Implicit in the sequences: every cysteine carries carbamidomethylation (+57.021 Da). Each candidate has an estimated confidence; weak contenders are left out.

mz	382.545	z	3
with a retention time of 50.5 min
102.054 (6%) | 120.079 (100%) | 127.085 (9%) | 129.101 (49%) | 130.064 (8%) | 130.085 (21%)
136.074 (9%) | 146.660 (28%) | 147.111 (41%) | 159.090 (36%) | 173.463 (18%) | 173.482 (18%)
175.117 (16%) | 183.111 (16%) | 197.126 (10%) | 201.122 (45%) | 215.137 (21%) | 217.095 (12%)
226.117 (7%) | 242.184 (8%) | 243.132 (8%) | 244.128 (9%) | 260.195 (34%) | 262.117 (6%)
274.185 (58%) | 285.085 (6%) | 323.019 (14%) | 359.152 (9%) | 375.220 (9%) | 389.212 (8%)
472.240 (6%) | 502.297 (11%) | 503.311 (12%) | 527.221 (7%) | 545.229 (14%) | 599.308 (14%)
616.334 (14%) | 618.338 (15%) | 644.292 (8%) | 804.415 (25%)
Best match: LEVWDKDLK
Assignment confidence: high, 99%
Next best: -
Modified residues: none
Chemical formula: C53H84N12O16
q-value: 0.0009
Measured neutral mass: 1144.613 Da
Order not shown by the fragments: L1-E2
Peaks accounted for: imm E at 102.054 | y1-H2O at 129.101 | y1-NH3 at 130.085 | y1 at 147.111 | imm W at 159.090 | a2 at 215.137 | y2-H2O at 242.184 | b2 at 243.132 | y2 at 260.195 | internal-DKD at 359.152 | y3 at 375.220 | internal-DKDL at 472.240 | y4 at 503.311 | internal-WDKD at 545.229 | y5 at 618.338 | y6 at 804.415

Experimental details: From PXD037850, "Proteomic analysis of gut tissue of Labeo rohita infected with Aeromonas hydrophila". Species: Labeo rohita. Conditions of this sample: material: intestine tissue; treatment: vehicle (PBS injection); time: 48 hours post infection. Proteolysis was carried out with trypsin. Spectra were recorded on Orbitrap Fusion using HCD fragmentation.